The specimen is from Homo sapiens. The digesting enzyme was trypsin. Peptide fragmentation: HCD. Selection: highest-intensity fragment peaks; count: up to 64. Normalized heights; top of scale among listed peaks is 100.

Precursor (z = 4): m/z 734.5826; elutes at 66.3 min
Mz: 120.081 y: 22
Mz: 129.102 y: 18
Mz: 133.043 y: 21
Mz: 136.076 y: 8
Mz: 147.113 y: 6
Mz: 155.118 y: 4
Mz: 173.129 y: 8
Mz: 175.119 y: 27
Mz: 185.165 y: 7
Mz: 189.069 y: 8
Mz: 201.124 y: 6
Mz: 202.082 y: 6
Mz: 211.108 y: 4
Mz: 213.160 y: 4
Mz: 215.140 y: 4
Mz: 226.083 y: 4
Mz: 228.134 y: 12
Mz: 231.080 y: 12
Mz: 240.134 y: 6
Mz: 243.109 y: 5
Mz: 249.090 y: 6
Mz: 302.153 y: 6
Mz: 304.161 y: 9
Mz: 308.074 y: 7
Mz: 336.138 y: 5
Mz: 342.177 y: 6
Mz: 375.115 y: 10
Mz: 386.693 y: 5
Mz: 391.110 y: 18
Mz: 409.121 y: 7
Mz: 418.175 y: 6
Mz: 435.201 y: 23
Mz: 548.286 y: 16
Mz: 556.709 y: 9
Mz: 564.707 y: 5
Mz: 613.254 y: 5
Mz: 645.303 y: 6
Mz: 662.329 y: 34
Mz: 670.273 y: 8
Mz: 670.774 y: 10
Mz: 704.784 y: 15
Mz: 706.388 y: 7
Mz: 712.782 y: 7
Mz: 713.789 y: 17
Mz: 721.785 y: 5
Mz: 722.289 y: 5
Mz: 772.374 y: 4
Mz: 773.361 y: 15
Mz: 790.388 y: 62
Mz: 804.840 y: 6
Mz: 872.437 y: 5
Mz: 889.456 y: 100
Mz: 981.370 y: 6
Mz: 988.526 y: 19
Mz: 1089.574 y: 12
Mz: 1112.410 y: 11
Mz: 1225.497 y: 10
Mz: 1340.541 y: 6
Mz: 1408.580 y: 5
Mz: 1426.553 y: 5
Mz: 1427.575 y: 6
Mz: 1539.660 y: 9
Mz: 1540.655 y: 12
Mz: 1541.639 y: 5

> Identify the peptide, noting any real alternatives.
MGFC(+57.02)TDREDINSLC(+57.02)M(+15.99)TVVQNLMER (confident, 99%)

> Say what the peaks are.
  889.46 y7
  790.39 y6
  662.33 y5
  175.12 y1
  435.20 y3
  120.08 imm(F)
  133.04 imm(C(cam))
  988.53 y8
  391.11 internal C(+57.02)M(+15.99)T-H2O
  713.79 b12++
  548.29 y4
  773.36 y6-NH3
  704.78 b12-H2O++
  228.13 internal IN
  231.08 internal M(+15.99)T-H2O
  1089.57 y9
  1540.66 b13 iso1
  1112.41 b9
  1225.50 b10
  670.77 b11++ iso1
  556.71 b9++
  304.16 y2
  1539.66 b13
  670.27 b11++
  173.13 internal SL-CO
  189.07 b2
  409.12 internal C(+57.02)M(+15.99)T
  308.07 internal C(+57.02)M(+15.99)
  201.12 internal SL
  202.08 internal NS
  342.18 internal VQN
  645.30 y5-NH3
  418.18 y3-NH3
  249.09 internal M(+15.99)T
  872.44 y7-NH3
  613.25 b10++
  243.11 internal QN
  386.69 y6-H2O++
  336.14 b3
  772.37 y6-H2O

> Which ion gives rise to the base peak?
m/z 889.456 represents y7, namely the last 7 residues (VQNLMER), charge 1+.